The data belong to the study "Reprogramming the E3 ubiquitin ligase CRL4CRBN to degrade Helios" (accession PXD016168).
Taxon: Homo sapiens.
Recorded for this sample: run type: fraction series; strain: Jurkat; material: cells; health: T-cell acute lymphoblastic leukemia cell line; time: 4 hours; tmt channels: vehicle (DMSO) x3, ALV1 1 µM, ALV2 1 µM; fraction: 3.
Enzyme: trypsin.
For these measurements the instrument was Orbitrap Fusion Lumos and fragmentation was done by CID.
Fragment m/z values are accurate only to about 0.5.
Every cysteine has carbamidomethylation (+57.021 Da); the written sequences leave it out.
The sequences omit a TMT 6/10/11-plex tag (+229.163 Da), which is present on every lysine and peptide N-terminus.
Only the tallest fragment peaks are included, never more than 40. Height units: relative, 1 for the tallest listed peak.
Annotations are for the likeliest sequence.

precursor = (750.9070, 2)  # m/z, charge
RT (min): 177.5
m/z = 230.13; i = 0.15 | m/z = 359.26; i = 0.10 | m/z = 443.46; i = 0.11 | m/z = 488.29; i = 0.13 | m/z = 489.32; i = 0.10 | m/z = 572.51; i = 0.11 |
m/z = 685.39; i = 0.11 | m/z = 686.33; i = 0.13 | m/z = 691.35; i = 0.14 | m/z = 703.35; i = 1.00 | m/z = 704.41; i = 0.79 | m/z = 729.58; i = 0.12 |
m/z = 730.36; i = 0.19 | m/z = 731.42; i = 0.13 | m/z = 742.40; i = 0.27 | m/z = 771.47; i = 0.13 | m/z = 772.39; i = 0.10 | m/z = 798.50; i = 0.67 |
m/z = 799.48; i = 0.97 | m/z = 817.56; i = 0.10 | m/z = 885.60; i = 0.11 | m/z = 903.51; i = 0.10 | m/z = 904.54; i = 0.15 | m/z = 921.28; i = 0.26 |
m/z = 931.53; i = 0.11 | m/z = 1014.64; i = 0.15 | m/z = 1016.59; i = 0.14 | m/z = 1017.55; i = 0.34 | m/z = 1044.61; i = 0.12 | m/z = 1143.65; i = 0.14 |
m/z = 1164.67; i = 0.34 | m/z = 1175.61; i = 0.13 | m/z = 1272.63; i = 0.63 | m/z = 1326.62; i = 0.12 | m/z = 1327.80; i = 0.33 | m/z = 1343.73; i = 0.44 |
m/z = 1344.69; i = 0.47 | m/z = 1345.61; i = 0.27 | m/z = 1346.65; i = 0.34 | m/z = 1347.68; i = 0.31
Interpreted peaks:
m/z 685.39: y5
m/z 798.50: y6
m/z 703.35: b5
m/z 903.51: b7
m/z 1016.59: b8
m/z 1326.62: b10
m/z 885.60: b7-H2O
Assignment: PGGFDISLFYR, probability 99%
Formula: C69[13C]4H106N15[15N]O18; Monoisotopic mass: 1499.7976 Da; Error: +1.3 ppm; Explained intensity: 21%; Protein: X-ray repair cross-complementing protein 6 (XRCC6, P12956); Neutral mass: 1499.799 Da; Order not fixed by the main ion series: P1-D5, F9-Y10